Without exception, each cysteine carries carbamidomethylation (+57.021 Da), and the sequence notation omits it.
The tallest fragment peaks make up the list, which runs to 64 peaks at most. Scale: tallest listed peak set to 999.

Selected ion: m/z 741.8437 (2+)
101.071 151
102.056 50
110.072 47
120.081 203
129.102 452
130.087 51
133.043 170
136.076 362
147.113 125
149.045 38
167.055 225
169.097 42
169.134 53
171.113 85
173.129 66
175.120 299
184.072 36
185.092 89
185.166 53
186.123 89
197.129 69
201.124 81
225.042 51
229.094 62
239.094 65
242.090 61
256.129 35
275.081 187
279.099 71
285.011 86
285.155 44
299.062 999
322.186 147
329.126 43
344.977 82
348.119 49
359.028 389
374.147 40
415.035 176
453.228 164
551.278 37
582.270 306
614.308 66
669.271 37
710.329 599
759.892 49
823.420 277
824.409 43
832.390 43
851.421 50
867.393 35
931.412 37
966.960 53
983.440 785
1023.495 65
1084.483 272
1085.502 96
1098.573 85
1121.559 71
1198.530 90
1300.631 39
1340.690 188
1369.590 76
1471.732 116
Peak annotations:
* 101.071 = Imm-Q
* 102.056 = Imm-E
* 120.081 = Imm-F
* 133.043 = Imm-C(cam)
* 171.113 = b2+
* 175.120 = y1+
* 285.155 = b3+
* 322.186 = y2+
* 453.228 = y3+
* 582.270 = y4+
* 710.329 = y5+
* 823.420 = y6+
* 983.440 = y7+
* 1084.483 = y8+
* 1198.530 = y9+
* 1369.590 = y11+
Proposed sequence: IGNNTCIQEMFR
Probability correct: 99%
Also possible: none
Calculated mass: 1481.6755 Da; Error: -1.8 ppm; Bonds covered: 11 of 11; Organism: Trypanosoma brucei; Precursor neutral mass: 1481.673 Da; Peptide ends: one end was not made by the enzyme; Residues the ladder does not order: none

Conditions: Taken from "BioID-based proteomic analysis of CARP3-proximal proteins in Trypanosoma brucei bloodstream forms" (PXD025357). The origin of the sample is Trypanosoma brucei. The sample: material: cells; time: bloodstream form. Proteins were cut into peptides with trypsin. Instrument of acquisition: Q Exactive. The software merged each recognised isotope cluster into one peak at charge 1.